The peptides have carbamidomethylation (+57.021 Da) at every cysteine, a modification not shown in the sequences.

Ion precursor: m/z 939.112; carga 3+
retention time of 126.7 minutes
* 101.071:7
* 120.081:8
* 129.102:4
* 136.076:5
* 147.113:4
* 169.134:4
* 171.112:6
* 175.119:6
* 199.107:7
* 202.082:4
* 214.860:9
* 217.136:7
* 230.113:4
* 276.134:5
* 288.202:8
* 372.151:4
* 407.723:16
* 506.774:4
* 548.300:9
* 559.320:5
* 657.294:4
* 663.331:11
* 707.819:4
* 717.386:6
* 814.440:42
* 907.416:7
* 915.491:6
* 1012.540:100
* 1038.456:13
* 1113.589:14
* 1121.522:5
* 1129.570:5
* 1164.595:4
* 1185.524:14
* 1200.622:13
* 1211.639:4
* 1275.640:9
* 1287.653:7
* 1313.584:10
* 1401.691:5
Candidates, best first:
- IMFRDPM(+15.99)MFQTNSATP(+15.99)TPSAAAEIR 0.85
- IMFRDPM(+15.99)M(+15.99)FQTNSATPTPSAAAEIR 0.05
- IMFRDPMM(+15.99)FQTNSATP(+15.99)TPSAAAEIR 0.05
Chemical formula: C120H191N33O39S3
Monoisotopic mass: 2814.3139 Da
Matched intensity: 58%
Backbone bonds with an ion: 15 of 24
Observed mass: 2814.314 Da
Assignments for the first candidate: 175.119 (y1), 288.202 (y2), 559.320 (y5), 717.386 (y7), 814.440 (y8), 407.723 (y8 2+), 915.491 (y9), 1200.622 (y12), 1287.653 (y13), 1401.691 (y14), 548.300 (b4), 663.331 (b5), 907.416 (b7), 1038.456 (b8), 1185.524 (b9), 1313.584 (b10), 657.294 (b10 2+), 707.819 (b11 2+), 1121.522 (b9-CH4SO), 217.136 (a2), 171.112 (int TP-CO), 199.107 (int TP), 202.082 (int NS), 230.113 (int QT), 276.134 (int FQ), 101.071 (immonium Q), 120.081 (immonium F)

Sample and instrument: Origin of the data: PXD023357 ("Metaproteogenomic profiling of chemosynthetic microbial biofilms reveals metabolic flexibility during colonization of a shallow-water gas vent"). enzyme=trypsin.